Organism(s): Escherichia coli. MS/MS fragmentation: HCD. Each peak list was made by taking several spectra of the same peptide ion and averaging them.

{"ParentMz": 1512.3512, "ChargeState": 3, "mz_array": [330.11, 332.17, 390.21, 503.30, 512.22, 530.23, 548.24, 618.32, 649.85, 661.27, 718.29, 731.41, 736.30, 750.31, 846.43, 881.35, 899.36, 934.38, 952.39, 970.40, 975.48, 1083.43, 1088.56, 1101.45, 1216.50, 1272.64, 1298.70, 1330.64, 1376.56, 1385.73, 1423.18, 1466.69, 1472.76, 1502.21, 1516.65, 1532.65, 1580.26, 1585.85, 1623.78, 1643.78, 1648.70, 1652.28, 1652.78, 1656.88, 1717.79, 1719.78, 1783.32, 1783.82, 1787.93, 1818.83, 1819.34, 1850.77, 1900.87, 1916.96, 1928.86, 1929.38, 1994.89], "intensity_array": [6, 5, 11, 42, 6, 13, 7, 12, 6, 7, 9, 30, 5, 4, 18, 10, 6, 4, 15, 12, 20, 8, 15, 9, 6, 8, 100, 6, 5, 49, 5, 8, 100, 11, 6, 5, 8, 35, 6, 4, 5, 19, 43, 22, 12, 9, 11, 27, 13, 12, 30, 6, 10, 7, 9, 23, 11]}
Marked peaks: y_4+ (390.21), y_5+ +L (503.30), y_6+ +D (618.32), y_7+ +I (731.41), y_8+ +D (846.43), y_9+ +E (975.48), y_10+ +L (1088.56), y_12+ +PL (1298.70), y_12++ (649.85), y_13+ +S (1385.73), y_14+ +S (1472.76), y_15+ +I (1585.85), y_16+ +A (1656.88), y_17+ +M (1787.93), y_18+ +E (1916.96), y_24++ (1272.64), y_27++ +GED (1423.18), y_28++ +S (1466.69), y_29++ +A (1502.21), y_31++ +GV (1580.26), y_32++ +S (1623.78), y_33++ +G (1652.28), y_35++ +MM (1783.32), y_36++ +A (1818.83), b_3+ +TVM (332.17), b_5+ +SE (548.24), b_7+ +MG (736.30), b_8+ +Y (899.36), b_9+ +A (970.40), b_10+ +M (1101.45), b_15+ (1532.65), y_33-NH3++ (1643.78), b_5-H2O+ (530.23), b_6-H2O+ (661.27), b_7-H2O+ (718.29), b_8-H2O+ (881.35), b_9-H2O+ (952.39), b_10-H2O+ (1083.43), y_33++ 13C (1652.78), y_35++ 13C (1783.82), y_36++ 13C (1819.34)
Candidate: TVMSEMGYAMMGSGVASGEDRAEEAAEMAISSPLLEDIDLSGAR (almost certain)
Intensity explained: 86%
Bonds covered: 27 of 43
From protein: Cell division protein FtsZ (ftsZ, P0A9A6)
Position in protein: 215-258
Protein's organism: Escherichia coli